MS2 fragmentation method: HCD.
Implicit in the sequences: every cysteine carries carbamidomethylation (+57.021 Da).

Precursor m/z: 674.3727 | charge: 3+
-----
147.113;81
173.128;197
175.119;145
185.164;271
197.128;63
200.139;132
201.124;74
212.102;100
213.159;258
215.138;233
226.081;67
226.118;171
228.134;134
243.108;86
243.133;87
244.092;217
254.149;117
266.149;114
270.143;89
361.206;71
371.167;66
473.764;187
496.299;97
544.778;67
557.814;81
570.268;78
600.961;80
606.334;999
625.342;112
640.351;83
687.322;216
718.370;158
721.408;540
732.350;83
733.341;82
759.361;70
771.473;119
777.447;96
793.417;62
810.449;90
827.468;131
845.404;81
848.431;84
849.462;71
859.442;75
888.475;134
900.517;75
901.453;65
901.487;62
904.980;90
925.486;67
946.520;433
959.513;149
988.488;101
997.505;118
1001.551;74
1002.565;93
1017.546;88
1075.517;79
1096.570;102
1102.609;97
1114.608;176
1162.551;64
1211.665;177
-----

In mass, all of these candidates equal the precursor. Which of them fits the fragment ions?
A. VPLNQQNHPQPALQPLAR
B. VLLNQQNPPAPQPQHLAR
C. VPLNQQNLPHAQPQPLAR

Result: B, VLLNQQNPPAPQPQHLAR. The b and y ion matches total 3 for A, 17 for B and 6 for C.

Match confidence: firm, 99%
Peak annotations: 175.119 -> y1, 185.164 -> a2, 200.139 -> internal LN-28, 212.102 -> internal NP, 213.159 -> b2, 226.118 -> internal PQ, 228.134 -> internal LN, 243.108 -> internal NQ, 266.149 -> internal PPA, 361.206 -> y6^2+, 371.167 -> internal NQQ, 473.764 -> y8^2+, 496.299 -> y4, 557.814 -> y10^2+, 606.334 -> y11^2+, 721.408 -> y6, 793.417 -> b7-17, 810.449 -> b7, 848.431 -> y15^2+, 849.462 -> y7, 888.475 -> b16^2+, 904.980 -> y16^2+, 946.520 -> y8, 1017.546 -> y9, 1114.608 -> y10, 1211.665 -> y11